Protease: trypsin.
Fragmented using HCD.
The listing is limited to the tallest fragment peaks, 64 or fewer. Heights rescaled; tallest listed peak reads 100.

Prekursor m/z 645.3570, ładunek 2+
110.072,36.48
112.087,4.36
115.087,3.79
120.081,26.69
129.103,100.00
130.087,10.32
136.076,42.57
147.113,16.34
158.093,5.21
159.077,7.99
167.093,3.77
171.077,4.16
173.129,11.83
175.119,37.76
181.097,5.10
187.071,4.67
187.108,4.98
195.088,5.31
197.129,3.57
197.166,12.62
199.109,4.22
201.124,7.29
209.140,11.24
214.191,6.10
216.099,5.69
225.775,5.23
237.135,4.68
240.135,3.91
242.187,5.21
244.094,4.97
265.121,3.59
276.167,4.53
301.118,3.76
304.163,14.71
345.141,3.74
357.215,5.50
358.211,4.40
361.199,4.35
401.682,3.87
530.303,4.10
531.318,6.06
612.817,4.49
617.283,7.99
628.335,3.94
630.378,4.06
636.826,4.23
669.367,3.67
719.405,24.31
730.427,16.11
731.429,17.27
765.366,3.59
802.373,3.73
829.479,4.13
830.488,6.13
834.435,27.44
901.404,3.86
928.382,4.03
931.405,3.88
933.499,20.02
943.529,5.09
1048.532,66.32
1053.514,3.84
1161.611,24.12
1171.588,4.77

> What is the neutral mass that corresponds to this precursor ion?
1288.699 Da; that is (m/z − 1.00728) times 2.

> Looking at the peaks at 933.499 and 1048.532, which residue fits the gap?
The gap is 115.033, which matches aspartate (D), residue mass 115.027.

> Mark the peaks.
| m/z | ion |
|---|---|
| 175.119 | y1 +R |
| 276.167 | y2 +T |
| 531.318 | y5 +GVV |
| 719.405 | y7 +ST |
| 834.435 | y8 +D |
| 933.499 | y9 +V |
| 1048.532 | y10 +D |
| 1161.611 | y11 +I |
| 242.187 | b2 +KI |
| 357.215 | b3 +D |
| 158.093 | y1-NH3 |
| 358.211 | y3-NH3 |
| 214.191 | a2 |
| 112.087 | R-NH3 immonium |

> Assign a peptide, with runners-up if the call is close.
KIDVDSTGVVTR [near certain]

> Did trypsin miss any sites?
The sequence shows 1: after K1.

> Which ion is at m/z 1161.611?
What appears at m/z 1161.611 is y11, namely the last 11 residues (IDVDSTGVVTR), charge 1+.

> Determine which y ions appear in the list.
y1, y2, y5, y7, y8, y9, y10 and y11.